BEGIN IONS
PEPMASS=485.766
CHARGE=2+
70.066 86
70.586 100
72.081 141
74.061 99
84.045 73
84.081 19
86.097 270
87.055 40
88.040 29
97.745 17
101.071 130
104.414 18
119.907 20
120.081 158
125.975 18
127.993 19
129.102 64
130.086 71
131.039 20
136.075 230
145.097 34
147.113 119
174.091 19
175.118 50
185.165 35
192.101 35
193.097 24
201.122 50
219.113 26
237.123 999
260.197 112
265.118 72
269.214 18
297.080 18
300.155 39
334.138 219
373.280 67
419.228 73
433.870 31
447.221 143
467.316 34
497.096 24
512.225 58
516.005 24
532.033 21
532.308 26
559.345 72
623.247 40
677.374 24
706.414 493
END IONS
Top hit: TYFADILK, probability 0.99
Calculated monoisotopic mass: 969.5171 Da | Intensity explained: 71% | Backbone bonds with an ion: 5 of 7 | Measured neutral mass: 969.517 Da | Order not shown by the fragments: T1-Y2, A4-D5
Matched peaks: 237.123 (a2), 706.414 (y6), 86.097 (L/I immonium), 136.075 (Y immonium), 334.138 (internal FAD), 120.081 (F immonium), 447.221 (internal FADI), 147.113 (y1), 260.197 (y2), 74.061 (a1), 265.118 (b2), 559.345 (y5), 130.086 (y1-NH3), 373.280 (y3), 129.102 (y1-H2O), 300.155 (internal ADI), 88.040 (D immonium), 219.113 (internal FA), 84.081 (K-NH3 immonium)

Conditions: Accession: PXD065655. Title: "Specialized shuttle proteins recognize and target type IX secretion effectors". The sample derives from Flavobacterium johnsoniae. Recorded for this sample: strain: CJ1827 (streptomycin-resistant derivative of ATCC 17061); material: cell lysate; medium: Casitone Yeast Extract (CYE); extract: anti-GFP co-immunoprecipitation after DSSO cross-linking. Digestion enzyme: trypsin. The data come from Q Exactive Plus. Peaks come from MaxQuant's processed lists, in which most multiply charged fragments are given as 1+.